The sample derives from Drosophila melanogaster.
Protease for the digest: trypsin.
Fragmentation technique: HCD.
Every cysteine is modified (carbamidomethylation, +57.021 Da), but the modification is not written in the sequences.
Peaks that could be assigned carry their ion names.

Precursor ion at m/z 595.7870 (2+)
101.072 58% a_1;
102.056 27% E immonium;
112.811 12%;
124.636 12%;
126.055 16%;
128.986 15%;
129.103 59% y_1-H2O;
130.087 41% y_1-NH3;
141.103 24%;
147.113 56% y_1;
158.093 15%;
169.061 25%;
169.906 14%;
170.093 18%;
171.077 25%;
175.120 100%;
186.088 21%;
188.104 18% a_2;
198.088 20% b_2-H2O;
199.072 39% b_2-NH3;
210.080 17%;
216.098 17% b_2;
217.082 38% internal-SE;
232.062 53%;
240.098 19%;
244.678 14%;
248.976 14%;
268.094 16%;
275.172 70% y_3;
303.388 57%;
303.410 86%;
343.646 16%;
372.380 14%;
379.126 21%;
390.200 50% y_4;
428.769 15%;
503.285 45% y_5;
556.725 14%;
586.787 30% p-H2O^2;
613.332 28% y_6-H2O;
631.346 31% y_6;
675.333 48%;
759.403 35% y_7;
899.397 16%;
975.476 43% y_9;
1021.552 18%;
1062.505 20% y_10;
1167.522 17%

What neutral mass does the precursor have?
1189.559 Da, obtained as 2 × (m/z − 1.00728).

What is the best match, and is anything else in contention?
QSSEQQLDGAK, secure, 99%

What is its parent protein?
LD34461p (Tom20, Q95RF6), residues 146 to 156.

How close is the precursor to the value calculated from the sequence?
Taking 595.7860 as the calculated m/z, the error equals +1.6 ppm.

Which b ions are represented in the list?
b2.

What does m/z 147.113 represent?
m/z: 147.113 | Ion: y_1 | Description: the last residue (K), charge 1+